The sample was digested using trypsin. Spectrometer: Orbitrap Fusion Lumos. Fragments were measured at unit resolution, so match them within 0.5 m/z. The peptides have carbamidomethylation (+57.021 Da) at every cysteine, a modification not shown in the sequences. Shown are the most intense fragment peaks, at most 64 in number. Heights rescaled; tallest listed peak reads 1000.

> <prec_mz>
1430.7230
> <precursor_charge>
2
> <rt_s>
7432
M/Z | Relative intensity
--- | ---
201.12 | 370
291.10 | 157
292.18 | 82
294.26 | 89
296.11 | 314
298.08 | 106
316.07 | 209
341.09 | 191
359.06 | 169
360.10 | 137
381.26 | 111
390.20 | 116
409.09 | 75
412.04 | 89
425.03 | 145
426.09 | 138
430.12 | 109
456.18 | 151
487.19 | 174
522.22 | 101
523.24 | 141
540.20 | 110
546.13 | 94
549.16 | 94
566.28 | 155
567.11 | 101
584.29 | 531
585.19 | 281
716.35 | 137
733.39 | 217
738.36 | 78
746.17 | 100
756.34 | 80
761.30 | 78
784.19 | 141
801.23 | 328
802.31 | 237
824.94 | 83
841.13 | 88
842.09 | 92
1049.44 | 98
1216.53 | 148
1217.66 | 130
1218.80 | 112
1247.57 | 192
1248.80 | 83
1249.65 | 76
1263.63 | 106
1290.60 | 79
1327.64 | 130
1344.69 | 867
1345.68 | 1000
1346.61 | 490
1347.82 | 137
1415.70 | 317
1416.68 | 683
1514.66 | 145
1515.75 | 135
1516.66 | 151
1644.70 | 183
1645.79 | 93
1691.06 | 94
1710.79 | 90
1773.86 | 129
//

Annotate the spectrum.
291.10 = y3 | 296.11 = b3 | 390.20 = y4 | 425.03 = b4 | 487.19 = y5 | 522.22 = b5-H2O | 523.24 = b5-NH3 | 540.20 = b5 | 566.28 = y6-H2O | 584.29 = y6 | 784.19 = b7-NH3 | 801.23 = b7 | 841.13 = b8-NH3 | 1049.44 = y10 | 1247.57 = y12 | 1327.64 = y13-NH3 | 1344.69 = y13 | 1415.70 = y14 | 1514.66 = y15 | 1515.75 = y15 isotope | 1516.66 = b14 | 1710.79 = b16

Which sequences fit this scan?
[Gln->pyro-Glu]-QLAEDNFGETEEVAPPTLRPVPPVSGK
Confidence: high

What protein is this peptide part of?
PEP-dependent dihydroxyacetone kinase, phosphoryl donor subunit DhaM (dhaM, P37349), residues 233 to 259.

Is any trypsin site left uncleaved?
No site was missed.